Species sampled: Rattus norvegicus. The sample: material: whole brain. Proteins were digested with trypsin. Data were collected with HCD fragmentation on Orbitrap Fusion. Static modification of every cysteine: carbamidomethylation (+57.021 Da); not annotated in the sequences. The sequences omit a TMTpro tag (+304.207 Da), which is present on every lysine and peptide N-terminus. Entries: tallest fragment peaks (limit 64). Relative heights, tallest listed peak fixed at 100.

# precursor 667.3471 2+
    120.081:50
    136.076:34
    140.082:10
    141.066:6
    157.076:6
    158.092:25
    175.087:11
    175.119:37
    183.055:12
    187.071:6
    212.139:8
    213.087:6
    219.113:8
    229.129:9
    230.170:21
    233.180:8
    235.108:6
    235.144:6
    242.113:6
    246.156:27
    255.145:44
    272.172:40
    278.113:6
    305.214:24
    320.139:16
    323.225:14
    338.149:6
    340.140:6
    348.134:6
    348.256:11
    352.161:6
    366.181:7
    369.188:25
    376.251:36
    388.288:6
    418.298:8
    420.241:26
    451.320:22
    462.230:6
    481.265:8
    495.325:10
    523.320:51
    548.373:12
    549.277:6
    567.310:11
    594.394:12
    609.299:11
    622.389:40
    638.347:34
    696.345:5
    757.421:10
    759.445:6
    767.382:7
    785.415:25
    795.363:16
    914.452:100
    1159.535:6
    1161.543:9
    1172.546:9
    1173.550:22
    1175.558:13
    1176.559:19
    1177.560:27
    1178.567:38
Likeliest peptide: DFAFYNPR
Posterior probability: 99%
Mods: only the fixed ones
Precursor mass error: +0.7 ppm
Matched intensity: 47%
Cleavages seen: 6 of 7
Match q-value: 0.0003
Observed mass: 1332.680 Da
Order not fixed by the main ion series: Y5-N6
Marked peaks: imm(F) 120.081, imm(Y) 136.076, y1-NH3 158.092, y1 175.119, int FA 219.113, y2-NH3 255.145, y2 272.172, int YN 278.113, cleaved tag 305.214, int FAF 366.181, y3-NH3 369.188, b1 420.241, y4 549.277, b2 567.310, b3 638.347, y5 696.345, a4 757.421, y6 767.382, b4 785.415, y7 914.452